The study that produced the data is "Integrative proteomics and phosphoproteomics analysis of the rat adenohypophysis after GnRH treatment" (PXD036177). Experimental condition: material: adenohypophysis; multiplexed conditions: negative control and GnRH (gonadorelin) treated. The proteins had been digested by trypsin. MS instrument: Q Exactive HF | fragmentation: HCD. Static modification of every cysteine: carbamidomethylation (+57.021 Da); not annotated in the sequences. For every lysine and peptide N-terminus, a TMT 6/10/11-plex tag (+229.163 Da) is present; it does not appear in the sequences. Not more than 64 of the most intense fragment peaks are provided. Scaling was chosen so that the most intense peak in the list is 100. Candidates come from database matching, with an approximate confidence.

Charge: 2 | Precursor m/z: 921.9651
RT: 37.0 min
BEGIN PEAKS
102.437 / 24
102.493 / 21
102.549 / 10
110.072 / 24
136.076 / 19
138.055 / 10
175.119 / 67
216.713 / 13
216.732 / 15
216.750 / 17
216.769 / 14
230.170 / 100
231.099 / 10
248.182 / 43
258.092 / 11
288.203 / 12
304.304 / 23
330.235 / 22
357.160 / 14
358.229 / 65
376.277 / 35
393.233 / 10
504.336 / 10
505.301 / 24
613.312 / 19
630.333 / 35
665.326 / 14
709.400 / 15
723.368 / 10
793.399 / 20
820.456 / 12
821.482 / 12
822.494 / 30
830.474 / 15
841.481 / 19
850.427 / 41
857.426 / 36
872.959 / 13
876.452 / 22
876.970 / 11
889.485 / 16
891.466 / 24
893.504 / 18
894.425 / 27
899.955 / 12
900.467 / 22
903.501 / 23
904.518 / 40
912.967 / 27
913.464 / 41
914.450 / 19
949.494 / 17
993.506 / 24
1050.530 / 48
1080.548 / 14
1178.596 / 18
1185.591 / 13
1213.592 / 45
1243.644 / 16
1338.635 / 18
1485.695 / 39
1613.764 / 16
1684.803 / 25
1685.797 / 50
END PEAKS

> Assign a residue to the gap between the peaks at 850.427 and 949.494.
Observed difference: 99.067. Matching residue: valine (V). Residue mass: 99.068.

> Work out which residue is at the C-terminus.
R (arginine).

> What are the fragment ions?
imm(Y) (136.076), y(1) (175.119), tag ion (230.170), int(PC) (258.092), a(1) (330.235), int(PCV) (357.160), b(1) (358.229), b(2) (505.301), y(5)-NH3 (613.312), y(5) (630.333), b(3) (665.326), b(4) (793.399), y(7) (850.427), b(5) (894.425), precursor-H2O^2 (912.967), precursor-NH3^2 (913.464), y(8) (949.494), b(6) (993.506), b(7) (1050.530), y(10) (1178.596), a(8) (1185.591), b(8) (1213.592), y(11) (1338.635), y(12) (1485.695)

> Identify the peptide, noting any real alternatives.
  QFCQTVGYPCVVR (secure)

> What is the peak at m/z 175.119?
What appears at m/z 175.119 is y(1), namely the last residue (R), charge 1+.

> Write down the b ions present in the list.
b1, b2, b3, b4, b5, b6, b7 and b8.

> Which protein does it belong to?
Multifunctional protein CAD (Cad, A0A8I5ZMM2), residues 1155 to 1167.

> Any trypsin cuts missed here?
Missed sites: 0.